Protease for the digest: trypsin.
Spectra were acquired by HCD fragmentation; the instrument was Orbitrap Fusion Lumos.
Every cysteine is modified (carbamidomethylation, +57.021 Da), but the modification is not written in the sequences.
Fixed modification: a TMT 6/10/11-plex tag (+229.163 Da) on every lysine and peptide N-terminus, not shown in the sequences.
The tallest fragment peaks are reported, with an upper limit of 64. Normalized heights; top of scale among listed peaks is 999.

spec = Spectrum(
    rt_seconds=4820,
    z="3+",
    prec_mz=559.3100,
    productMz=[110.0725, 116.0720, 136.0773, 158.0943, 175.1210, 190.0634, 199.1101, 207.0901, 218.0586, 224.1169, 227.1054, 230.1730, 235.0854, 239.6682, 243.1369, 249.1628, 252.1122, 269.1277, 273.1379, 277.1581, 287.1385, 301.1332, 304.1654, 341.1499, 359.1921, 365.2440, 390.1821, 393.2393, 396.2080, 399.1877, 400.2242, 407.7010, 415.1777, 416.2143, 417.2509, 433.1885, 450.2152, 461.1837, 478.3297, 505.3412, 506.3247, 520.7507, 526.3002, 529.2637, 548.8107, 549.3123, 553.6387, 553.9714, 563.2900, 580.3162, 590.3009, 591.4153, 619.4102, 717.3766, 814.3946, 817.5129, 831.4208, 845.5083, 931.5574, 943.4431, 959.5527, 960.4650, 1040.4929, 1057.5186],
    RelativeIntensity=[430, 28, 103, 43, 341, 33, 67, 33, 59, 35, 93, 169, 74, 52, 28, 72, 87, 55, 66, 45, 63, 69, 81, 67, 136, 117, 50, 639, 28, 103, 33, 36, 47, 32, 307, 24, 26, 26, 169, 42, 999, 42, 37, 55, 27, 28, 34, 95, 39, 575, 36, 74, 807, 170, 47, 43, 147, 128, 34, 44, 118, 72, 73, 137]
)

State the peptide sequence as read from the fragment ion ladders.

Neutral mass 1674.908 Da (precursor m/z 559.3100, 3+).

From a start of water plus a proton (19.018), the y ions read from the C-terminal end:
y1 175.1210: +156.1032 = R
y2 304.1654: +129.0444 = E
y3 417.2509: +113.0855 = L/I
y4 580.3162: +163.0653 = Y
y5 717.3766: +137.0604 = H
y6 831.4208: +114.0442 = N
y7 960.4650: +129.0442 = E
y8 1057.5186: +97.0536 = P
Delta (MH+ - last y): 618.40 = a stretch that the mass alone does not identify

b series, N-terminal end first, starting from the mass of a proton (1.007):
b1 393.2393: +392.2320 = Y with the terminal +229.16
b2 506.3247: +113.0854 = L/I
b3 619.4102: +113.0855 = L/I
b5 845.5083: +226.0981 = tentatively E + P, order unknown
b6 959.5527: +114.0444 = N

With a calculated mass of 1674.893 Da, YILPENHYLER is the matched peptide. Caveat: nothing in these steps tells L from I.

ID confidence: very high
Annotated peaks:
506.3247,b2+
619.4102,b3+
393.2393,b1+
580.3162,y4+
110.0725,imm. H
175.1210,y1+
417.2509,y3+
717.3766,y5+
230.1730,whole tag
478.3297,a2+
831.4208,y6+
1057.5186,y8+
359.1921,y5++
845.5083,b5+
959.5527,b6+
365.2440,a1+
136.0773,imm. Y
227.1054,int. PE
252.1122,int. NH
304.1654,y2+
591.4153,a3+
1040.4929,y8-NH3+
249.1628,int. YL-CO
960.4650,y7+
301.1332,int. HY
341.1499,int. PEN
199.1101,int. PE-CO
273.1379,int. HY-CO
287.1385,y2-NH3+
529.2637,y8++
415.1777,int. NHY
814.3946,y6-NH3+
277.1581,int. YL
943.4431,y7-NH3+
158.0943,y1-NH3+
817.5129,a5+
520.7507,y8-NH3++
563.2900,y4-NH3+
407.7010,y6-NH3++
224.1169,int. NH-CO
553.6387,precursor-NH3+++
931.5574,a6+
400.2242,y3-NH3+
416.2143,y6++
243.1369,int. LE
549.3123,b7++ isotope
548.8107,b7++